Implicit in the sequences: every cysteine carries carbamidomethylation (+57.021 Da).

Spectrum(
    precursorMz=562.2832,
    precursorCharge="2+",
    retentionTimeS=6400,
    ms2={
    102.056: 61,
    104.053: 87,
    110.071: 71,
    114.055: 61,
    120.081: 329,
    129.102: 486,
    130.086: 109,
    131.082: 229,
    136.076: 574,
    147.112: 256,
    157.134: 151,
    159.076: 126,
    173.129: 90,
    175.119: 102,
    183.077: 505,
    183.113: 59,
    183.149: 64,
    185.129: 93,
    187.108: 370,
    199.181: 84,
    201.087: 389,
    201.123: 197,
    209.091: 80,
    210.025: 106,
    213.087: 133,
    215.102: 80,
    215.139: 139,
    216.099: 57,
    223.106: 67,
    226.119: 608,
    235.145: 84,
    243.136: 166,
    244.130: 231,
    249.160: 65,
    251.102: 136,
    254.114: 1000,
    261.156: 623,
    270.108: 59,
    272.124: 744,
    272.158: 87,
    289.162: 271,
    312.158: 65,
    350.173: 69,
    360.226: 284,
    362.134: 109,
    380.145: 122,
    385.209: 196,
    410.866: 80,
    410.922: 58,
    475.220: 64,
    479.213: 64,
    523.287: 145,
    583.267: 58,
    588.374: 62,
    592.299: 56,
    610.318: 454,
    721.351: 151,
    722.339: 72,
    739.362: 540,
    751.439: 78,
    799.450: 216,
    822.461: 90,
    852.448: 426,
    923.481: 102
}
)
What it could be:
1. [+42.0106]-ASALESYVNK (99%)
Monoisotopic mass: 1122.5557 Da
Matched intensity: 70%
Protein: U6 snRNA-associated Sm-like protein LSm8 (LSM8, A0A9D4MSL2)
Location: 2-11
Precursor neutral mass: 1122.552 Da
Stretches of unproven order: none
Assigned peaks: y1 (147.11) | y2 (261.16) | y3 (360.23) | y4 (523.29) | y5 (610.32) | y6 (739.36) | y7 (852.45) | y8 (923.48) | b1 (114.06) | b2 (201.09) | b3 (272.12) | b4 (385.21) | y1-H2O (129.10) | y1-NH3 (130.09) | y6-H2O (721.35) | y6-NH3 (722.34) | b2-H2O (183.08) | b3-H2O (254.11) | b6-H2O (583.27) | a3 (244.13) | internal SA-CO (131.08) | internal AL-CO (157.13) | internal SA (159.08) | internal AL (185.13) | internal LE-CO (215.14) | internal SY-CO (223.11) | internal LE (243.14) | internal SY (251.10) | internal SYV (350.17) | internal ESY-H2O (362.13) | internal ESY (380.15) | internal ESYV (479.21) | imm E (102.06) | imm Y (136.08)

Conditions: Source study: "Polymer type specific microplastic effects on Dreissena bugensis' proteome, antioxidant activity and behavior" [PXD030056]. Organism: Dreissena rostriformis bugensis. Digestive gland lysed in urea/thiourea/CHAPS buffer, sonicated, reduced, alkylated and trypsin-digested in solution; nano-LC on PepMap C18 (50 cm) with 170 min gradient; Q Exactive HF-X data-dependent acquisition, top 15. Proteolytic enzyme: trypsin. Mass spectrometer used: Q Exactive HF-X.